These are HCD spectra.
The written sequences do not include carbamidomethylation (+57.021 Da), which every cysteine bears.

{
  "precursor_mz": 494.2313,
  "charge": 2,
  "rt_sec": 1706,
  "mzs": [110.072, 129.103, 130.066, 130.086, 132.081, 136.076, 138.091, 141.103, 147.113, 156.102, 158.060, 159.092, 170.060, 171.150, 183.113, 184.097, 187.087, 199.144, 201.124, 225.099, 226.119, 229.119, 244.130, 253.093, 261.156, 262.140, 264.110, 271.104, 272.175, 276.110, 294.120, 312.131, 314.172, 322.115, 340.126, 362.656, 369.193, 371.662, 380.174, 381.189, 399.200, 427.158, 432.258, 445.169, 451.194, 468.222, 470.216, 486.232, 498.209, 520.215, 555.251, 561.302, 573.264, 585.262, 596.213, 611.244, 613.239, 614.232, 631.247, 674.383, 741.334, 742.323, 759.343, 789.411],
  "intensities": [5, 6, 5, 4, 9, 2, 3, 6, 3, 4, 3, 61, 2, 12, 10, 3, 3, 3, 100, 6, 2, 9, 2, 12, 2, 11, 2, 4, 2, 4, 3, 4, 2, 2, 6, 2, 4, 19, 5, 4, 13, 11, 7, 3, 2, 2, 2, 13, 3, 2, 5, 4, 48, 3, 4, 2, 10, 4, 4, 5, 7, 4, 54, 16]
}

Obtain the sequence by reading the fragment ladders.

A neutral mass of 986.448 Da follows from the precursor at m/z 494.2313 with charge 2+.

Series: y; read from: C-terminus; start: water plus a proton (19.018):
y1 147.113: +128.095 = K
y2 262.140: +115.027 = D
y3 399.200: +137.060 = H
y4 486.232: +87.032 = S
y5 573.264: +87.032 = S
y6 759.343: +186.079 = W
Delta mass, final y ion to intact peptide (MH+): 228.11 = a mass that would fit D + L/I, or E + V, or M + P

Sequence with mass gaps: [228.11]WSSHDK.

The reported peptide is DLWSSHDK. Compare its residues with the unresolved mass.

DL accounts for the 228.11 gap (calc. 228.111).
Whole peptide: calculated 986.446 Da, measured 986.448.

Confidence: 99%
Matched peaks: a2 (201.124), immonium W (159.092), y6 (759.343), y5 (573.264), y6-NH3++ (371.662), y4 (486.232), y3 (399.200), int. HD (253.093), int. SSHD (427.158), y2 (262.140), b2 (229.119), y6-H2O (741.334), int. SH (225.099), int. SHD (340.126), y1-H2O (129.103), immonium H (110.072), y5-H2O (555.251), y6++ (380.174), int. SSH (312.131), y3-H2O (381.189), y6-NH3 (742.323), y1-NH3 (130.086), int. WSSH (498.209), y1 (147.113), int. SSH-H2O (294.120), y2-H2O (244.130), y4-H2O (468.222), int. SHD-H2O (322.115)